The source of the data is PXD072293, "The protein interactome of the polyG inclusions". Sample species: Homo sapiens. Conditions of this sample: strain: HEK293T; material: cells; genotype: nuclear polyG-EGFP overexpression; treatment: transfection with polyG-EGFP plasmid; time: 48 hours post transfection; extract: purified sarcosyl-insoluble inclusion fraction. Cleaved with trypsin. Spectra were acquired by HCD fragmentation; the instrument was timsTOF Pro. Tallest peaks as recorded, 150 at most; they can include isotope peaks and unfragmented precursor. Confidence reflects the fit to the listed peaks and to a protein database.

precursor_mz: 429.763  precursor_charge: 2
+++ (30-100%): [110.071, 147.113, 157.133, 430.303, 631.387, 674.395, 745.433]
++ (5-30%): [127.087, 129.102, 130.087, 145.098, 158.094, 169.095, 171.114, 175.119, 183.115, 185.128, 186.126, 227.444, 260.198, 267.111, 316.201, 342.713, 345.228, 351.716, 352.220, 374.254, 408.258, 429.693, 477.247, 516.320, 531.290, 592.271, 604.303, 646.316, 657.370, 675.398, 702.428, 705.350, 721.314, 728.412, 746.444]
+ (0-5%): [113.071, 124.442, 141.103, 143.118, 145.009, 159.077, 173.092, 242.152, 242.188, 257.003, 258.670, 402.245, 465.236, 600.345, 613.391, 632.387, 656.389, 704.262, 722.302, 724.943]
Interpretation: IAGTK[Carbamyl]AVR (prob. 90%)
Modified residues: carbamylation on K5
Theoretical neutral mass: 857.5083 Da
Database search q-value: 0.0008
Species: Homo sapiens
Stretches of unproven order: A6-V7
Annotated peaks:
157.133	a2
158.094	y1-NH3
175.119	y1
185.128	b2
242.152	b3
258.670	y4^2
342.713	b7^2
345.228	y3
516.320	y4
600.345	y5-NH3
656.389	y6-H2O
657.370	y6-NH3
674.395	y6
675.398	y6+i
728.412	y7-NH3
745.433	y7